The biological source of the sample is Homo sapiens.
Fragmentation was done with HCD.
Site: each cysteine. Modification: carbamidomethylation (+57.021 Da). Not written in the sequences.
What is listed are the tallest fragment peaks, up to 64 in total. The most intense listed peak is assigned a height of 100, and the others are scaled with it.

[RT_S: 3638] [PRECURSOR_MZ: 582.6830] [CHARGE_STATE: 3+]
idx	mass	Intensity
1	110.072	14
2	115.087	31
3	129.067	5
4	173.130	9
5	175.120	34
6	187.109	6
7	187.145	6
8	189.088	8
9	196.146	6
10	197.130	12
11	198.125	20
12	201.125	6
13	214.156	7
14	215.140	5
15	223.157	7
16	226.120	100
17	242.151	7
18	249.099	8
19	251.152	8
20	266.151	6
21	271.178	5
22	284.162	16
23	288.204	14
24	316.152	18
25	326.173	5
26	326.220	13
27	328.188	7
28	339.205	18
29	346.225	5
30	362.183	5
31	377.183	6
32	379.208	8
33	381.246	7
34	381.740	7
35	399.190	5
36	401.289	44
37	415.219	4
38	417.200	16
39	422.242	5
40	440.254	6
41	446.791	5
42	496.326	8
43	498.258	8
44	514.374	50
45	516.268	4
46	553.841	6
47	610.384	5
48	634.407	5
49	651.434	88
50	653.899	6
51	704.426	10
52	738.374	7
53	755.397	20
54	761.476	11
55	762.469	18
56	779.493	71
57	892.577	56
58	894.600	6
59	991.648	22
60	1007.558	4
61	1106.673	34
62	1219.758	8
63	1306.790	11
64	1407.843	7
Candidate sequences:
1. PQITSLDVLQHILIR: 0.99
Modified residues: none | Calculated monoisotopic mass: 1745.0200 Da | Intensity explained: 86% | Residues whose order the peaks leave open: P1-Q2
Assignments: 226.120 [b2]; 651.434 [y5]; 779.493 [y6]; 892.577 [y7]; 514.374 [y4]; 401.289 [y3]; 175.120 [y1]; 1106.673 [y9]; 991.648 [y8]; 755.397 [b7]; 198.125 [a2]; 339.205 [b3]; 316.152 [internal SLD]; 762.469 [y6-NH3]; 417.200 [internal TSLD]; 288.204 [y2]; 110.072 [imm. H]; 326.220 [y5++]; 197.130 [internal IT-H2O]; 1306.790 [y11]; 704.426 [y12++]; 173.130 [internal SL-CO]; 496.326 [y8++]; 251.152 [internal HI]; 1219.758 [y10]; 379.208 [internal LQH]; 189.088 [internal TS]; 381.740 [y6-NH3++]; 214.156 [internal QI-CO]; 1407.843 [y12]; 738.374 [b7-NH3]; 242.151 [internal QI]; 223.157 [internal HI-CO]; 328.188 [internal LDV]; 201.125 [internal SL]; 653.899 [y11++]; 187.145 [internal IT-CO]; 553.841 [y9++]; 440.254 [b4]; 422.242 [b4-H2O]; 610.384 [y10++]; 271.178 [y2-NH3]; 446.791 [y7++]; 634.407 [y5-NH3]; 215.140 [internal IT]; 415.219 [internal SLDV]